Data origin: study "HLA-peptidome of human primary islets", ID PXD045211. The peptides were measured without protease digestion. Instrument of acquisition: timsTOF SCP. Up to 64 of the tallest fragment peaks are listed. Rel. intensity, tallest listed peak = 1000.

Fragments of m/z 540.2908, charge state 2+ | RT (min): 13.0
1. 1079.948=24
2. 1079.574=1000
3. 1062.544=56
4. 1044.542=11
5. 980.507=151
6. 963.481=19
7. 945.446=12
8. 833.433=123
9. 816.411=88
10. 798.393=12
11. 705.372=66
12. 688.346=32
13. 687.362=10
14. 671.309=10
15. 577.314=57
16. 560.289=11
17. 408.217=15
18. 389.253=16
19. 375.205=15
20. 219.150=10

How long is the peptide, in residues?
It has 9 residues.

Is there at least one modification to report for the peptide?
Modifications to report: none.

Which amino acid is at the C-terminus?
Lysine, K.

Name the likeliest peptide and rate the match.
VFQQGMKNK (99%)

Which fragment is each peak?
389.253 is y3, 577.314 is y5, 705.372 is y6, 833.433 is y7, 980.507 is y8, 375.205 is b3, 560.289 is b5, 688.346 is y6-NH3, 816.411 is y7-NH3, 963.481 is y8-NH3, 219.150 is a2, 1079.574 is p

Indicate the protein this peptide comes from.
Sodium/potassium-transporting ATPase subunit alpha-1 (ATP1A1, P05023), residues 944 to 952; it is shared, with other genes numbering 2.

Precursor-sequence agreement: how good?
Taking 540.2870 as the calculated m/z, the error equals +7.1 ppm.

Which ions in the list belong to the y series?
y3, y5, y6, y7 and y8.

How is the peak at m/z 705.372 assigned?
It is y6 at m/z 705.372: the last 6 residues (QGMKNK), charge 1+.